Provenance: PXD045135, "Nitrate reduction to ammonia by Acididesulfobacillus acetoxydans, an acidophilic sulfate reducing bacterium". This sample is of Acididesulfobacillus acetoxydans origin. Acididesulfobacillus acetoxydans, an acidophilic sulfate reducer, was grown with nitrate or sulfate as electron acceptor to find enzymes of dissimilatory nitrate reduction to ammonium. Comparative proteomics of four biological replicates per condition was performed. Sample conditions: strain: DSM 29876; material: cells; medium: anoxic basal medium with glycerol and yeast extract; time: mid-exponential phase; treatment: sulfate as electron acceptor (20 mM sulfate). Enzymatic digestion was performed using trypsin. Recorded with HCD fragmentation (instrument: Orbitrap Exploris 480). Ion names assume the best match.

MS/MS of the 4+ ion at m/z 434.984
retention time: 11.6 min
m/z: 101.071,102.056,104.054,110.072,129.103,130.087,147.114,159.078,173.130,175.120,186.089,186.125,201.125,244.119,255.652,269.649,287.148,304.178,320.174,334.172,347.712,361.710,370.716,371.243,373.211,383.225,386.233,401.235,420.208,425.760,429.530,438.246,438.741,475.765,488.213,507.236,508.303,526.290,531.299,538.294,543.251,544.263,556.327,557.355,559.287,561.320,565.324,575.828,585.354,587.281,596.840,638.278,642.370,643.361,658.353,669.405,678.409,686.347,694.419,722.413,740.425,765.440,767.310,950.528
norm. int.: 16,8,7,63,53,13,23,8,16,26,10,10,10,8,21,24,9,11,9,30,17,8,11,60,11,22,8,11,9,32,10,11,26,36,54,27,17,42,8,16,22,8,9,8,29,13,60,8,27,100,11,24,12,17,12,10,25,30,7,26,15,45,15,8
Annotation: 175.120 (y1), 371.243 (y3), 186.125 (y3++), 508.303 (y4), 565.324 (y5), 678.409 (y6), 765.440 (y7), 383.225 (y7++), 950.528 (y9), 475.765 (y9++), 526.290 (y10++), 575.828 (y11++), 488.213 (b4), 587.281 (b5), 686.347 (b6), 438.246 (y8-H2O++), 438.741 (y8-NH3++), 559.287 (a5), 658.353 (a6), 159.078 (int TG), 173.130 (int TV-CO), 186.089 (int GQ), 201.125 (int TV), 101.071 (immonium Q), 110.072 (immonium H)
Call: DRDTVVTGQSLGHPVR
Match confidence: almost certain
PTMs: none
Molecular formula: C72H121N25O25
Cleavages seen: 10 of 15
Probably mixed in: RFPHEMSGGMR (3+), giving 304.178 (b2), 401.235 (b3), 420.208 (y4), 507.236 (y5), 538.294 (b4), 638.278 (y6)